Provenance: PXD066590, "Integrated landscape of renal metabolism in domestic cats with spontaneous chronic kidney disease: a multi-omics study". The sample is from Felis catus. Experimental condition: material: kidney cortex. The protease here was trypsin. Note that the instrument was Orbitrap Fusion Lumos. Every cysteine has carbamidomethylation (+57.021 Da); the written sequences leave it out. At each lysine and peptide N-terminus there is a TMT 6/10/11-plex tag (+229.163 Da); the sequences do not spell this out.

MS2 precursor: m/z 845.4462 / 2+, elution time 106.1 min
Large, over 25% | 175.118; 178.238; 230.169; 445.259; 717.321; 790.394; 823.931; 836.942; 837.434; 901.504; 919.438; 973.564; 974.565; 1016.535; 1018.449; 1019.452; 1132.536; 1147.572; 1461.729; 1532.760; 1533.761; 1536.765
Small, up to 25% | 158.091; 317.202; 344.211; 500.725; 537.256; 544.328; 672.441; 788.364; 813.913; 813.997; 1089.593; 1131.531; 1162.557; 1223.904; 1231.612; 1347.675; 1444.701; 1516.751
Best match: NEEDATELVTLAR (99%)
Chemical formula: C68[13C]4H121N18[15N]O27 | Calculated monoisotopic mass: 1688.8784 Da | Explained intensity: 35% | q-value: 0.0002 | Protein: Ubiquitin-like modifier-activating enzyme 1 (UBA1, A0ABI7WAR7) | Residues: 365-377 | Species: Felis catus | Neutral mass: 1688.878 Da
Annotated peaks: 230.17 (tag ion); 175.12 (y1); 1019.45 (b7 isotope); 1018.45 (b7); 717.32 (b4); 445.26 (a2); 973.56 (y9); 158.09 (y1-NH3); 788.36 (b5); 344.21 (b1); 1131.53 (b8); 672.44 (y6)